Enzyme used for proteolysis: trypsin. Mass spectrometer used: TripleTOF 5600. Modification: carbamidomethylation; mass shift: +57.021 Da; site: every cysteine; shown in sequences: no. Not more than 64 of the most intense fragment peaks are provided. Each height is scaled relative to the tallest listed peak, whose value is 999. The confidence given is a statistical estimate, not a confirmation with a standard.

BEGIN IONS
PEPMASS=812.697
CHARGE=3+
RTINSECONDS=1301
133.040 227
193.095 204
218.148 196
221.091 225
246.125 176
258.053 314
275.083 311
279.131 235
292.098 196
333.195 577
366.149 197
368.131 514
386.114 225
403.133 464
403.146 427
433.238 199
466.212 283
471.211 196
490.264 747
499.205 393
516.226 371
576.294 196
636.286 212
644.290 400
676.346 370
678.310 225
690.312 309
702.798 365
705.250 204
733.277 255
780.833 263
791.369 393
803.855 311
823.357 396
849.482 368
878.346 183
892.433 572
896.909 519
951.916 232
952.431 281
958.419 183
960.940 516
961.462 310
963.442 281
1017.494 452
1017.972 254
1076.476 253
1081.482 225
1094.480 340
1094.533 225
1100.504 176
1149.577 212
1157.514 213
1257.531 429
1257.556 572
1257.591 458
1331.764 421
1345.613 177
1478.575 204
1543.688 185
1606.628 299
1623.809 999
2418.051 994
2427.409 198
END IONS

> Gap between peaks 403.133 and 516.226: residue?
The separation is 113.093, consistent with leucine or isoleucine (L/I) at residue mass 113.084.

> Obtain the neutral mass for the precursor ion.
2435.069 Da, where the mass equals 3 times (m/z − 1.00728).

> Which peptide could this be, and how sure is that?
{"CNQLQFTCLNGHCINQDWK": "99%"}

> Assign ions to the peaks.
333.195 (y2+ +WK) | 690.312 (y5+ +NQD) | 963.442 (y7+ +CI) | 1100.504 (y8+ +H) | 1157.514 (y9+ +G) | 636.286 (y10++ +N) | 823.357 (y13++ +TCL) | 896.909 (y14++ +F) | 960.940 (y15++ +Q) | 1017.494 (y16++ +L) | 1081.482 (y17++ +Q) | 275.083 (b2+ +CN) | 403.133 (b3+ +Q) | 516.226 (b4+ +L) | 644.290 (b5+ +Q) | 791.369 (b6+ +F) | 951.916 (y15-H2O++) | 952.431 (y15-NH3++) | 258.053 (b2-NH3+) | 386.114 (b3-NH3+) | 499.205 (b4-NH3+)